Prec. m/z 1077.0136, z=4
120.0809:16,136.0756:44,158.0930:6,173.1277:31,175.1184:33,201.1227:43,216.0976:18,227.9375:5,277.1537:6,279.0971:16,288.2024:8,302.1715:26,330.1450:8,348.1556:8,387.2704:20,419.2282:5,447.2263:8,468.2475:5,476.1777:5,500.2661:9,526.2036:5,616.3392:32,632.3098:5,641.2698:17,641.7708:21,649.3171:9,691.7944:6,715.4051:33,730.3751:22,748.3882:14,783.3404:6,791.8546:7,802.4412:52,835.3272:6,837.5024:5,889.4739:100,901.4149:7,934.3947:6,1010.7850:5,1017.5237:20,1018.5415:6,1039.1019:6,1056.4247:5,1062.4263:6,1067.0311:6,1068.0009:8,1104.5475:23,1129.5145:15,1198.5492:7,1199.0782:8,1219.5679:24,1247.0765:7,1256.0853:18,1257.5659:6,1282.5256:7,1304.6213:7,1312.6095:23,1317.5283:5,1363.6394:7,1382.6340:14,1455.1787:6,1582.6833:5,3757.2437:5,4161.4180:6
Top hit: SLTPSYVGSNDFENAVLDYVIC[+57.0215]HLDLYDSQSSVNDVIR
Chance of being right: 90%
PTMs: carbamidomethylation on C22; Elemental formula: C188H286N48O66S; Precursor error: +0.8 ppm; Bond coverage: 17 of 37; From protein: Mitochondria-eating protein (SPATA18, Q8TC71); Protein's organism: Homo sapiens; Neutral mass: 4304.025 Da; Order taken from the database: S1-L2, P4-Y6, G8-A15, V16-L17, D18-L26, N34-D35
Assigned peaks: {"120.0809": "F immonium", "136.0756": "Y immonium", "158.0930": "y1-NH3", "173.1277": "a2", "175.1184": "y1", "201.1227": "b2", "216.0976": "internal SQ", "277.1537": "internal LY", "279.0971": "internal DY", "288.2024": "y2", "302.1715": "b3", "330.1450": "internal PSY-H2O", "348.1556": "internal PSY", "387.2704": "y3", "468.2475": "b5-H2O", "500.2661": "y9-H2O^2", "526.2036": "internal C[+57.0215]HLD", "616.3392": "y5", "649.3171": "b6", "715.4051": "y6", "730.3751": "b7-H2O", "748.3882": "b7", "802.4412": "y7", "889.4739": "y8", "1017.5237": "y9", "1104.5475": "y10", "1219.5679": "y11", "1247.0765": "y21-H2O^2", "1256.0853": "y21^2", "1382.6340": "y12", "1582.6833": "b15"}

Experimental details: The origin of the sample is Homo sapiens. Conditions of this sample: material: ejaculated spermatozoa. Digested with trypsin. For these spectra the fragmentation method was HCD.